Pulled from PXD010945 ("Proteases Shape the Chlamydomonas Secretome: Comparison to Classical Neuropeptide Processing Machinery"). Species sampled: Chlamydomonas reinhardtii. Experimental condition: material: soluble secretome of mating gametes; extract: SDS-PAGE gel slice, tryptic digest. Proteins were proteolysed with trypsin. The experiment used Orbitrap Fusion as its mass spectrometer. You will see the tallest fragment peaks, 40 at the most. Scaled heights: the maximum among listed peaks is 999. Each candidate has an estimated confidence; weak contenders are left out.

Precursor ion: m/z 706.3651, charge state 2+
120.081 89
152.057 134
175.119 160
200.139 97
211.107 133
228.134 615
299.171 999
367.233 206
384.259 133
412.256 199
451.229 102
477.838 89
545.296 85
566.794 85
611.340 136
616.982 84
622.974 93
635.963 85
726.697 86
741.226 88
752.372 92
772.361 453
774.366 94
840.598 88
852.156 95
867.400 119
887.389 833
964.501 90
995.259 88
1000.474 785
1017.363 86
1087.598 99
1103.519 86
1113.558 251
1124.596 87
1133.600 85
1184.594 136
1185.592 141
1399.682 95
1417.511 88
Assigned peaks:
299.17  b3
887.39  y7
1000.47  y8
228.13  b2
772.36  y6
1113.56  y9
412.26  b4
175.12  y1
1185.59  y10 isotope
1184.59  y10
384.26  a4
211.11  b2-NH3
451.23  y3
200.14  a2
120.08  imm F
Top candidate: LNALIDGTYFER (near certain, 99%)
Precursor mass error: +0.9 ppm; Matched intensity: 68%; Backbone bonds with an ion: 7 of 11; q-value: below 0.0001; Protein's organism: Chlamydomonas reinhardtii; Order taken from the database: L1-N2, G7-Y9, F10-E11